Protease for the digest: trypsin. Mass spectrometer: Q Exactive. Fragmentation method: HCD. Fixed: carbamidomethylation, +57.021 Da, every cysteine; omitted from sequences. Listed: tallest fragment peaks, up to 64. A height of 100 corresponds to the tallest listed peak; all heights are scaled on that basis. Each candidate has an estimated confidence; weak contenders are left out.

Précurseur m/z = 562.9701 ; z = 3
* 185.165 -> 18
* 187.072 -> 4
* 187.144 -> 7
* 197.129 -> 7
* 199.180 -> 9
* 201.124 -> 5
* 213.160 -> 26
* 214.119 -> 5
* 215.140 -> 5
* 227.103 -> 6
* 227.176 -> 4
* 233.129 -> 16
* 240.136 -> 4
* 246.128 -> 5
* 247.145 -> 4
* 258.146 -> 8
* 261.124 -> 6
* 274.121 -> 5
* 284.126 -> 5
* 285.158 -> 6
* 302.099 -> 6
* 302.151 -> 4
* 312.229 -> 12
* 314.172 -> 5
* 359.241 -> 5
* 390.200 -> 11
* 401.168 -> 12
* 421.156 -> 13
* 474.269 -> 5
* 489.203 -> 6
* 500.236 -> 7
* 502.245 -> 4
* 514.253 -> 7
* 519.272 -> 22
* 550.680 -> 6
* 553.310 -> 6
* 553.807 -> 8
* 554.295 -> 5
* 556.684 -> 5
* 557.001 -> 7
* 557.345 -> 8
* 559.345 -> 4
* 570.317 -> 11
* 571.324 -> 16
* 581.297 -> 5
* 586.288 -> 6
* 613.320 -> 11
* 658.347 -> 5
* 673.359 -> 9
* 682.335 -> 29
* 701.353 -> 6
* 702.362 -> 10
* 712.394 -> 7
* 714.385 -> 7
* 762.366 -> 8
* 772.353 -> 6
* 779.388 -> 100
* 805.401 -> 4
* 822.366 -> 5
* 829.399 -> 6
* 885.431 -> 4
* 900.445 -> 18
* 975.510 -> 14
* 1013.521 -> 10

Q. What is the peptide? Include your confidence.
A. VLVVDGEPVPYCLAR
Confidence: 99%

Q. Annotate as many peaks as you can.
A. y3 (359.241) | y4 (519.272) | y5 (682.335) | y6 (779.388) | y6^2+ (390.200) | y8 (975.510) | y10^2+ (581.297) | b2 (213.160) | b3 (312.229) | b7 (712.394) | y4-17 (502.245) | y6-17 (762.366) | a2 (185.165) | internal-GE (187.072) | internal-PV (197.129) | internal-EP (227.103) | internal-PY-28 (233.129) | internal-CL-28 (246.128) | internal-PY (261.124) | internal-CL (274.121) | internal-GEP (284.126) | internal-DGE (302.099) | internal-VVD (314.172) | internal-VDGE (401.168) | internal-PYC (421.156)

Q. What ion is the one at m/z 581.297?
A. Peak m/z 581.297 -> y10^2+: the last 10 residues (GEPVPYCLAR), charge 2+.

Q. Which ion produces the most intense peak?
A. m/z 779.388 corresponds to y6, i.e. the last 6 residues (PYCLAR), charge 1+.

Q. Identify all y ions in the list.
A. y3, y4, y5, y6, y8 and y10.